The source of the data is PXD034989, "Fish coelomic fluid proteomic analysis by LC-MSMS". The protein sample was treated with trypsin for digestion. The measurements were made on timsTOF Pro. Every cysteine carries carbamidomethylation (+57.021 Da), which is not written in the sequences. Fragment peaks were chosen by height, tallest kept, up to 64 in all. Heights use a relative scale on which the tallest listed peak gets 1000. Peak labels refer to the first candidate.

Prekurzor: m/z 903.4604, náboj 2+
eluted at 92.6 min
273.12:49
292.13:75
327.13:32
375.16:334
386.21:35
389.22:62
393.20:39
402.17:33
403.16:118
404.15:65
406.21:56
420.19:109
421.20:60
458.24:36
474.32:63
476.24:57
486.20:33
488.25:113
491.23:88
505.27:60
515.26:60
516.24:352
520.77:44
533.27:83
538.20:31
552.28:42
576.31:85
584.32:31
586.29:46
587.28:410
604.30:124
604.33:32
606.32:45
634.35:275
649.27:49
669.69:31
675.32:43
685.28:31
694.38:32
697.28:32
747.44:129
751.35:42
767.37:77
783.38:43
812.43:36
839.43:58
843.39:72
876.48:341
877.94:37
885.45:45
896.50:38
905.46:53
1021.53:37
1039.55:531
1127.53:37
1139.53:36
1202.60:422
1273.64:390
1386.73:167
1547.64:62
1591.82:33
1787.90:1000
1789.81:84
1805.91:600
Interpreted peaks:
m/z 474.32: y_4
m/z 634.35: y_5
m/z 747.44: y_6
m/z 876.48: y_7
m/z 1039.55: y_8
m/z 1202.60: y_9
m/z 1273.64: y_10
m/z 1386.73: y_11
m/z 839.43: y_14++
m/z 273.12: b_3
m/z 420.19: b_4
m/z 533.27: b_5
m/z 604.30: b_6
m/z 767.37: b_7
m/z 1021.53: y_8-H2O
m/z 402.17: b_4-H2O
m/z 403.16: b_4-NH3
m/z 515.26: b_5-H2O
m/z 516.24: b_5-NH3
m/z 586.29: b_6-H2O
m/z 587.28: b_6-NH3
m/z 505.27: a_5
m/z 576.31: a_6
m/z 1805.91: prec
m/z 292.13: int. SGF
m/z 327.13: int. YY
m/z 375.16: int. ICT
m/z 389.22: int. GFLA
m/z 488.25: int. ICTL
Best candidate: QSGFLAYYEICTLLK
Match confidence: very high
Also possible: nothing close
PTMs: only the fixed ones | Chemical formula: C84H128N18O24S | Mass error: -0.4 ppm | Intensity explained: 67% | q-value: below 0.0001 | Measured neutral mass: 1804.906 Da | Order not shown by the fragments: S2-G3, T12-K15